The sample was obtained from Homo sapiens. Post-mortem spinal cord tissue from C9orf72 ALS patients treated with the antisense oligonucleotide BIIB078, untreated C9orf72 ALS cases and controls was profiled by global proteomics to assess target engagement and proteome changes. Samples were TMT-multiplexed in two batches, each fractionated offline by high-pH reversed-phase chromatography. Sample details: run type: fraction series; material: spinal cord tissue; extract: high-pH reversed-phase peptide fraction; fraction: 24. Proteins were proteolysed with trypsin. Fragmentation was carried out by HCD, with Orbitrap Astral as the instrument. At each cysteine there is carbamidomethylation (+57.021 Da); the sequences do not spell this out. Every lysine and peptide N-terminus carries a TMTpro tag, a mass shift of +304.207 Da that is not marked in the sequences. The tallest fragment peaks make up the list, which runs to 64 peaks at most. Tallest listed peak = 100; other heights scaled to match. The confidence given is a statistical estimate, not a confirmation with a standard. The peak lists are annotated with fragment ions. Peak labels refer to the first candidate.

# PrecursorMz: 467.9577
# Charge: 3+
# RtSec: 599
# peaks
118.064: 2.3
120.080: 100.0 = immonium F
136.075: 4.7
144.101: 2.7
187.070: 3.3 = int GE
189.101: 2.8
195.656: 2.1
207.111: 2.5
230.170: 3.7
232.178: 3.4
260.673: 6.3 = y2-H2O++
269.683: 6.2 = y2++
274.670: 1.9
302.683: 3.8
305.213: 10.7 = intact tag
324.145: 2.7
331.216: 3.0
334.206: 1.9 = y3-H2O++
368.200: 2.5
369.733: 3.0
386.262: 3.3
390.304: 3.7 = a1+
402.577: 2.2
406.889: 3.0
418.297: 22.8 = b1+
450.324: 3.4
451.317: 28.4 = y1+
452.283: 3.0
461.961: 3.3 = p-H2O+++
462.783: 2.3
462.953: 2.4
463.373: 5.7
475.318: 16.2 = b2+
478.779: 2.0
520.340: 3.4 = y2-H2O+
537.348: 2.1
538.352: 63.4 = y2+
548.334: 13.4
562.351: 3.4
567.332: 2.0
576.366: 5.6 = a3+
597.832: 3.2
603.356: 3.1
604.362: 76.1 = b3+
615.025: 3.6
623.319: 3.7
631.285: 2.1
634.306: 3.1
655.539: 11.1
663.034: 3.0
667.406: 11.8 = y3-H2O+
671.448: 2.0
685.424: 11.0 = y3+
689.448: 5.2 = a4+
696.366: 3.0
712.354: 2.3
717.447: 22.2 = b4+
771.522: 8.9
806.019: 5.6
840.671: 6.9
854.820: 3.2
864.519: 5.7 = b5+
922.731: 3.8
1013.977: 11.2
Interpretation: IGELFSK
Conf.: 95%
Alternatives: none
Modifications: only the fixed ones
Molecular formula: C53[13C]14H110N10[15N]4O17
Calculated monoisotopic mass: 1400.8524 Da
Precursor error: -0.8 ppm
Bond coverage: 6 of 6
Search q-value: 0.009
Observed mass: 1400.851 Da
Residues whose order the peaks leave open: none